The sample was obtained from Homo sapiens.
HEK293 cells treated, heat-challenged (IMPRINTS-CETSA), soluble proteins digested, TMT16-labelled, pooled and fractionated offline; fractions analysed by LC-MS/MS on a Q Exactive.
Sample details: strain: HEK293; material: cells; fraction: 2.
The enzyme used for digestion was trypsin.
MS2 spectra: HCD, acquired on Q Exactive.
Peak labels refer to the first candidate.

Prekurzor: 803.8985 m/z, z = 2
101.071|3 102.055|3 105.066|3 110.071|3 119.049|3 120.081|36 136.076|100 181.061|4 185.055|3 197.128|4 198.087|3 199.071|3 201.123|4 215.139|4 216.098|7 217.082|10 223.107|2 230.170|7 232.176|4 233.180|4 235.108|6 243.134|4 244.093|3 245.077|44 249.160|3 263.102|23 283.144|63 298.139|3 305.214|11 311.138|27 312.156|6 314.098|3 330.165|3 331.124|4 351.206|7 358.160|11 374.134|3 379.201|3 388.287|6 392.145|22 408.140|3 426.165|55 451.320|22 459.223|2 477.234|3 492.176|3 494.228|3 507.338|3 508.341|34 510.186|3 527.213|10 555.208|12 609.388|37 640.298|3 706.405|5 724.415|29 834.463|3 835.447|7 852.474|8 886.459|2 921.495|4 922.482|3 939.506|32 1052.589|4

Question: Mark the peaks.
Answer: 451.32 is y1, 508.34 is y2, 609.39 is y3, 724.42 is y4, 852.47 is y5, 939.51 is y6, 1052.59 is y7, 311.14 is b2, 426.17 is b3, 555.21 is b4, 706.41 is y4-H2O, 834.46 is y5-H2O, 835.45 is y5-NH3, 921.50 is y6-H2O, 922.48 is y6-NH3, 283.14 is a2, 527.21 is a4, 198.09 is internal SQ-H2O, 199.07 is internal DT-H2O, 201.12 is internal IS, 215.14 is internal EI-CO, 216.10 is internal SQ, 217.08 is internal DT, 235.11 is internal FD-CO, 243.13 is internal EI, 244.09 is internal QD, 245.08 is internal DE, 263.10 is internal FD, 312.16 is internal EIS-H2O, 330.17 is internal EIS, 331.12 is internal SQD, 358.16 is internal DEI, 374.13 is internal FDE-H2O, 392.15 is internal FDE, 101.07 is immonium Q, 102.06 is immonium E, 120.08 is immonium F, 136.08 is immonium Y, 305.21 is tag ion

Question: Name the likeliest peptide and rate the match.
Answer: YFDEISQDTGK(tmtpro)
How sure: secure
Close rivals: nothing close

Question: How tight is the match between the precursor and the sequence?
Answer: Error -1.4 ppm vs. calculated m/z 803.8996.